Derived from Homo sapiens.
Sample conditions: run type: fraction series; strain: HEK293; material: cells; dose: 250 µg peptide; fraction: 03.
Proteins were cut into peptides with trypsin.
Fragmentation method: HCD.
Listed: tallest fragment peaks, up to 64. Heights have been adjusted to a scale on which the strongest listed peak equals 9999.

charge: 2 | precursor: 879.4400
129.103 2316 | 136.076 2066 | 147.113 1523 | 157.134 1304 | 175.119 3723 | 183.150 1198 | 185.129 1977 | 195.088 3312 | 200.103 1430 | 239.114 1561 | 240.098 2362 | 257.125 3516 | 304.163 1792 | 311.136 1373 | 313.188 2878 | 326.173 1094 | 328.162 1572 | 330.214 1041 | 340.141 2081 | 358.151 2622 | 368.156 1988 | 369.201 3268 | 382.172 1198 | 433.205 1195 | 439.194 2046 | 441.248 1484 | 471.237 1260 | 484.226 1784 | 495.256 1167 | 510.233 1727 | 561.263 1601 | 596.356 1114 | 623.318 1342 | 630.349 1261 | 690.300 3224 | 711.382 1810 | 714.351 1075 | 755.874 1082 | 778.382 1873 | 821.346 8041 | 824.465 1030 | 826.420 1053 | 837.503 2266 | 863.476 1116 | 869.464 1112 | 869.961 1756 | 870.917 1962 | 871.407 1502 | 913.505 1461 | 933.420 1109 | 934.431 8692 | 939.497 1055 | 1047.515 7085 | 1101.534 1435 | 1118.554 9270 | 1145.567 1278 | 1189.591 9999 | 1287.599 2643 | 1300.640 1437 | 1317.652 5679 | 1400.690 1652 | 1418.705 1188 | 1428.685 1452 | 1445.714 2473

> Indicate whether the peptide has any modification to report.
Yes. Mods: deamidation on Q11.

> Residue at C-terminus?
R (arginine).

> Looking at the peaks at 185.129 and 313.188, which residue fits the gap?
The gap equals 128.059 and corresponds to glutamine (Q), which has a residue mass of 128.059.

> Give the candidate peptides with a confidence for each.
LAQQQAALLMQ[Deamidated]QEER
Certainty: highly likely, 85%
Also possible: none in contention

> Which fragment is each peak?
175.119 = y1; 304.163 = y2; 433.205 = y3; 561.263 = y4; 821.346 = y6; 934.431 = y7; 1047.515 = y8; 1118.554 = y9; 1189.591 = y10; 1317.652 = y11; 1445.714 = y12; 185.129 = b2; 313.188 = b3; 441.248 = b4; 711.382 = b7; 824.465 = b8; 1101.534 = y9-NH3; 1428.685 = y12-NH3; 714.351 = y12-H2O++; 778.382 = y13-H2O++; 623.318 = b6-NH3; 157.134 = a2; 200.103 = int(AQ); 257.125 = int(QQ); 328.162 = int(AQQ)

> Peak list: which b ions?
b2, b3, b4, b7 and b8.

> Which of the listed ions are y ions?
y1, y2, y3, y4, y6, y7, y8, y9, y10, y11 and y12.

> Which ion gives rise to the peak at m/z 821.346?
mz=821.346; ion=y6; description=the last 6 residues (MQQEER), charge 1+